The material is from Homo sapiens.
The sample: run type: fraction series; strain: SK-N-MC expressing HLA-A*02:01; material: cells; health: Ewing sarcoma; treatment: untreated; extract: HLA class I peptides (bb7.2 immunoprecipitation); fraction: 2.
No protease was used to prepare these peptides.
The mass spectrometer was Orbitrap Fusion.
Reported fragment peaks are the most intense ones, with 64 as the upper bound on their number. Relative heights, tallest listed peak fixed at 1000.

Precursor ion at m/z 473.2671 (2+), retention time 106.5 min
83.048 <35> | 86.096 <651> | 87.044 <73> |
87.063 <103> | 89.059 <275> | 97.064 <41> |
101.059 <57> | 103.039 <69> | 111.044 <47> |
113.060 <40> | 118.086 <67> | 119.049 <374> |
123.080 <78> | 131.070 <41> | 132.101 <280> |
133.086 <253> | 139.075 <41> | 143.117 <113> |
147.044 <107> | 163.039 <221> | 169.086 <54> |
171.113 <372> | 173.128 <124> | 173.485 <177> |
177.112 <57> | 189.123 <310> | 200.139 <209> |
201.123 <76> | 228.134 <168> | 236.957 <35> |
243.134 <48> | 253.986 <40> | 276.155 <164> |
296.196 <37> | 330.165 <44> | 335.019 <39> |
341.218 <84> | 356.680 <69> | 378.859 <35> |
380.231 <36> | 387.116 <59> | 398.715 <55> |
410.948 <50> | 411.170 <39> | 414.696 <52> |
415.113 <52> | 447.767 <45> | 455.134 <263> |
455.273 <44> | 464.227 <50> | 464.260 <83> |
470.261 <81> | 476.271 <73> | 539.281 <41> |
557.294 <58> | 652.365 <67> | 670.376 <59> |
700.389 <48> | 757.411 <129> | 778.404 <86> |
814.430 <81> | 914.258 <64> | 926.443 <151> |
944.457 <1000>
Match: NLLESLSGL (99%)
Chemical formula: C41H72N10O15
Calculated monoisotopic mass: 944.5179 Da
From protein: Nischarin (NISCH, Q9Y2I1)
Position in protein: 365-373
Organism: Homo sapiens
Stretches of unproven order: N1-L2
Interpreted peaks: 86.096 is imm(L/I) | 171.113 is y2-H2O+ | 189.123 is y2+ | 132.101 is y1+ | 200.139 is a2+ | 228.134 is b2+ | 276.155 is y3+ | 757.411 is b7+ | 341.218 is b3+ | 464.260 is precursor-H2O++ | 470.261 is b4+ | 814.430 is b8+ | 476.271 is y5+ | 652.365 is b6-H2O+ | 670.376 is b6+ | 557.294 is b5+ | 700.389 is y7-H2O+ | 330.165 is internal LES | 539.281 is b5-H2O+